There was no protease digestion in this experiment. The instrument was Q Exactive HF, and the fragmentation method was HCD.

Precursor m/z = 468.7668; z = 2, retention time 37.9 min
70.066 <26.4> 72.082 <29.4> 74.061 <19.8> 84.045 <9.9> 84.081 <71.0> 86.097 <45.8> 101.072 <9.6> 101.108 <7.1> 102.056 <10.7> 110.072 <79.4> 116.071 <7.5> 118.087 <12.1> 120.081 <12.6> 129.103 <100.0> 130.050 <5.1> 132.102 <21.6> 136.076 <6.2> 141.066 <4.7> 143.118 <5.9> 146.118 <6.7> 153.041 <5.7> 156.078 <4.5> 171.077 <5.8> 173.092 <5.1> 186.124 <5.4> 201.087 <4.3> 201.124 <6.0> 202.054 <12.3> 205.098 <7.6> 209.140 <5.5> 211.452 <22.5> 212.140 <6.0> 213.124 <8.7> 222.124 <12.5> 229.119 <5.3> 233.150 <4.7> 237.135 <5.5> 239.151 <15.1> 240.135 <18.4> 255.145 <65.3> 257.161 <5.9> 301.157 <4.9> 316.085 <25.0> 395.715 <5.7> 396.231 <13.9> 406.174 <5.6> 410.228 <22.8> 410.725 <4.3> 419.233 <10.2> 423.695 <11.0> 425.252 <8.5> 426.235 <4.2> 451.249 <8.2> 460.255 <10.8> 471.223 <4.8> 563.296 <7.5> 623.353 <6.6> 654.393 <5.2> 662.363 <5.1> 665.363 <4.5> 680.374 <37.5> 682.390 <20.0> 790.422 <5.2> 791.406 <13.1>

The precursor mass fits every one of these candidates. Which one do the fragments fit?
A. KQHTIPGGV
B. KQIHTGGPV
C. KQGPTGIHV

KQGPTGIHV, labeled C. Matching b and y ions: 4 for A, 5 for B and 8 for C.

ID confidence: 99%
Matched peaks: Imm-H = 110.072 | Imm-K-NH3 = 84.081 | y2 = 255.145 | Imm-L/I = 86.097 | y7 = 680.374 | Imm-V = 72.082 | Imm-P = 70.066 | b8++ = 410.228 | b7 = 682.390 | Imm-T = 74.061 | b2-NH3 = 240.135 | b2-H2O = 239.151 | y8-NH3 = 791.406 | y1 = 118.087 | p-NH3++ = 460.255 | Imm-Q-NH3 = 84.045 | Imm-Q = 101.072 | y4 = 425.252 | a1 = 101.108 | y6 = 623.353 | b2 = 257.161 | y8-H2O++ = 395.715 | y2-H2O = 237.135 | y8-H2O = 790.422 | a7 = 654.393 | y7-H2O = 662.363 | b7-NH3 = 665.363